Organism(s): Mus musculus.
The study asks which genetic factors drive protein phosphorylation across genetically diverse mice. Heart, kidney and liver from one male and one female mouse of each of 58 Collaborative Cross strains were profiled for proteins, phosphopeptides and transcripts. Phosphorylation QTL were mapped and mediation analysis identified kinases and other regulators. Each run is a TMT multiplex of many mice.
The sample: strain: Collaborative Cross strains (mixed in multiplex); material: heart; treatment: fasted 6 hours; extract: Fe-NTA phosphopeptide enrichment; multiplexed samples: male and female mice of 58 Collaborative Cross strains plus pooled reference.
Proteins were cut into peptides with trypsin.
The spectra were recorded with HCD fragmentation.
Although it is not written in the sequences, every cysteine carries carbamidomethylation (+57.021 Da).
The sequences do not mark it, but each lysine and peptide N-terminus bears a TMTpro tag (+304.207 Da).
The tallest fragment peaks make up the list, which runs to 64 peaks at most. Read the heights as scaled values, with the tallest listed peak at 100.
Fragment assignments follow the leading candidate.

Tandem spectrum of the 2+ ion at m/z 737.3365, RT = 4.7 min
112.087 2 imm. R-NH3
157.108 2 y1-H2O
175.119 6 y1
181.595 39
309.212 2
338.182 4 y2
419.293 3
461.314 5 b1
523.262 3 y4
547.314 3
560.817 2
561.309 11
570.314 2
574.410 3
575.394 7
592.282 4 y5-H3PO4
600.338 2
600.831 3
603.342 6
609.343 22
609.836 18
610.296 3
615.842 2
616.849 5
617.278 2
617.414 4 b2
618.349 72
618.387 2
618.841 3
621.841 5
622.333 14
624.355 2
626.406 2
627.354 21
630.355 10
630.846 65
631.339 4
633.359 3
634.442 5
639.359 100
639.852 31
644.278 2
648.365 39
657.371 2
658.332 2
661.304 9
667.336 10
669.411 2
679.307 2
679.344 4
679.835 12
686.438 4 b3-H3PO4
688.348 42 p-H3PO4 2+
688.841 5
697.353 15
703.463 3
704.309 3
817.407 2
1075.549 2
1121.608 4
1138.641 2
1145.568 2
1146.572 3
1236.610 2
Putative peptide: RRS(+79.97)S(+79.97)ANYR 0.90
Chemical formula: C48[13C]7H95N19[15N]2O22P2; Mass error: -1.8 ppm; Bonds covered: 5 of 7; Protein match: Troponin I, cardiac muscle (Tnni3, P48787); Observed mass: 1472.658 Da; Stretches of unproven order: A5-N6